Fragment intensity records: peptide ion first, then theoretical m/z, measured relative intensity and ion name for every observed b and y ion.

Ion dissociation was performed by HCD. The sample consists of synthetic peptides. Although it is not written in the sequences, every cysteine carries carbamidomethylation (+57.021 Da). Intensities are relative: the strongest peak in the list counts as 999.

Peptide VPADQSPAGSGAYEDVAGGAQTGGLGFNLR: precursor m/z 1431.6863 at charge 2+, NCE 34
BEGIN PEAKS
  175.119 266 y1
  197.128 202 b2
  288.203 125 y2
  383.193 195 b4
  402.246 160 y3
  511.251 284 b5
  549.314 115 y4
  598.283 360 b6
  606.336 409 y5
  719.420 113 y6
  766.373 111 b8
  776.441 167 y7
  833.463 451 y8
  934.510 309 y9
  1062.569 286 y10
  1133.048 96 y24++
  1133.606 119 y11
  1190.628 199 y12
  1247.649 999 y13
  1318.686 661 y14
  1417.755 391 y15
  1532.782 376 y16
  1661.824 204 y17
  1824.887 151 y18
  1952.946 190 y20
END PEAKS

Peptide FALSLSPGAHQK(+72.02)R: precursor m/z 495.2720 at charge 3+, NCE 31
BEGIN PEAKS
  175.119 223 y1
  219.113 533 b2
  320.680 17 y4++
  356.198 91 y5++
  375.235 81 y2
  384.709 40 y6++
  433.236 999 y7++
  476.752 496 y8++
  491.261 25 b10++
  503.294 308 y3
  532.313 8 b5
  533.294 200 y9++
  576.810 231 y10++
  633.352 240 y11++
  640.353 106 y4
  668.870 4 y12++
  711.390 72 y5
  716.398 28 b7
  768.411 102 y6
  865.464 398 y7
  952.496 164 y8
  1065.580 15 y9
  1152.612 24 y10
END PEAKS

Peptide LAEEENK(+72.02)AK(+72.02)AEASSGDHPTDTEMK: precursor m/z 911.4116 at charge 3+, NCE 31
BEGIN PEAKS
  147.113 999 y1
  185.128 603 b2
  278.153 361 y2
  314.171 174 b3
  407.196 223 y3
  443.214 73 b4
  479.230 53 b8++
  508.244 220 y4
  565.743 48 y10++
  572.256 298 b5
  623.271 14 y5
  652.775 182 y12++
  686.299 42 b6
  688.293 38 y13++
  752.815 513 y14++
  788.333 142 y15++
  821.371 292 y7
  886.415 27 b7
  888.391 480 y16++
  923.910 696 y17++
  957.452 50 b8
  1023.968 75 y18++
  1073.457 35 y9
  1080.989 288 y19++
  1112.996 177 b20++
  1130.478 156 y10
  1157.568 140 b9
  1217.510 67 y11
  1228.606 142 b10
  1304.542 209 y12
  1375.579 47 y13
  1504.622 140 y14
  1575.659 29 y15
END PEAKS

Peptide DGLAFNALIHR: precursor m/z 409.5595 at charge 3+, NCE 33
BEGIN PEAKS
  173.056 181 b2
  175.119 999 y1
  286.140 109 b3
  312.178 463 y2
  362.217 91 y6++
  425.262 832 y3
  435.751 94 y7++
  538.346 533 y4
  609.383 652 y5
  723.426 810 y6
  870.494 148 y7
  941.532 61 y8
END PEAKS